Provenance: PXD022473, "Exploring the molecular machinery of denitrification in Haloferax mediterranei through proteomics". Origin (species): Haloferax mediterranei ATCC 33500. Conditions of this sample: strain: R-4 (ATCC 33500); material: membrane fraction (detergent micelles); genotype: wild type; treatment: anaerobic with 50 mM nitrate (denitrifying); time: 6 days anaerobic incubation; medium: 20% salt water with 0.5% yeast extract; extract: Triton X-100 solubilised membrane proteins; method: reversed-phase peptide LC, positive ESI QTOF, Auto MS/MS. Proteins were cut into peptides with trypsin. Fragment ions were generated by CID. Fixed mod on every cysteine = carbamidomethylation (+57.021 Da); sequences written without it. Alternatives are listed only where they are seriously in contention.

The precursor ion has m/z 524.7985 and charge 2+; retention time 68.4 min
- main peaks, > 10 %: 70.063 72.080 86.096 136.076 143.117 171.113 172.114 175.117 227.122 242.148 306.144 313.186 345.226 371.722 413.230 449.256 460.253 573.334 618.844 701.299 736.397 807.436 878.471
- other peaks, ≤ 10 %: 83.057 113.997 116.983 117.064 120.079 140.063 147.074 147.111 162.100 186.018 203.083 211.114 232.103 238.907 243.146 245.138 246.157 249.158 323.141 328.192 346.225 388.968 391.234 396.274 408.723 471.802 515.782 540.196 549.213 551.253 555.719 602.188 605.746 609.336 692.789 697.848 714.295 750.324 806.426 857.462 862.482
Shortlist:
- GIAAYLDAVR (high)
Formula: C47H77N13O14
Bond coverage: 7 of 9
Species: Haloferax mediterranei
Measured neutral mass: 1047.582 Da
Peak labels:
72.080	imm. V
86.096	imm. L/I
136.076	imm. Y
143.117	a2
171.113	b2
172.114	b2 isotope
175.117	y1
242.148	b3
306.144	internal-AAY
313.186	b4
345.226	y3
460.253	y4
515.782	precursor-H2O^2
573.334	y5
736.397	y6
807.436	y7
878.471	y8